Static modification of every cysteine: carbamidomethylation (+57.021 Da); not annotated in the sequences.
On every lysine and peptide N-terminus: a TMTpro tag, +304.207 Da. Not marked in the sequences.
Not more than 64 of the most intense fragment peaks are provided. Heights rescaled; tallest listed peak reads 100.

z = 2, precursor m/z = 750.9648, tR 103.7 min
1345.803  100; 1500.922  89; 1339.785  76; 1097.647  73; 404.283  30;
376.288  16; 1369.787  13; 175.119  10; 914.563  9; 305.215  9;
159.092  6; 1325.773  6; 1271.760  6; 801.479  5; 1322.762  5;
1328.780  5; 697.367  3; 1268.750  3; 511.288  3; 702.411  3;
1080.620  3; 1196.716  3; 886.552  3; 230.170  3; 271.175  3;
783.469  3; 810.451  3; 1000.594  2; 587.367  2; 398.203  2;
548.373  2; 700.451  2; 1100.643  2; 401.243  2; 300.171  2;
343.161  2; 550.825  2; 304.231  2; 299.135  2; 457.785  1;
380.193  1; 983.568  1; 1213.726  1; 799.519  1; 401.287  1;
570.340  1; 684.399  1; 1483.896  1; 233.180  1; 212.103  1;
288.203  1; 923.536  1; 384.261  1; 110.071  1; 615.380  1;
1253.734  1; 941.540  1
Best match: VPNSVLWLLR [very strong]
Molecular formula: C65[13C]7H118N16[15N]2O16
Monoisotopic mass: 1499.9149 Da
Precursor mass error: +0.1 ppm
Bond coverage: 9 of 9
Protein's organism: Rattus norvegicus
Measured neutral mass: 1499.915 Da
Residues the ladder does not order: none
Fragment assignments: immonium W = 159.092; y1 = 175.119; y2-NH3 = 271.175; y2 = 288.203; int. PNS = 299.135; cleaved tag = 305.215; a1 = 376.288; y3-NH3 = 384.261; int. PNSV = 398.203; y3 = 401.287; b1 = 404.283; int. PNSVL = 511.288; y4-NH3 = 570.340; y4 = 587.367; b3 = 615.380; b4-H2O = 684.399; int. PNSVLW = 697.367; y5 = 700.451; b4 = 702.411; b5-H2O = 783.469; y6 = 799.519; b5 = 801.479; y7 = 886.552; b6 = 914.563; y8-NH3 = 983.568; y8 = 1000.594; y9-NH3 = 1080.620; y9 = 1097.647; b7 = 1100.643; b8 = 1213.726; prec = 1500.922

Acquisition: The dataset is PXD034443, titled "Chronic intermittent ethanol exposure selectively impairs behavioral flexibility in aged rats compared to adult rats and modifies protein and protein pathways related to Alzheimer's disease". Material from Rattus norvegicus was analysed. The protein sample was treated with trypsin for digestion. Spectrometer: Q Exactive HF.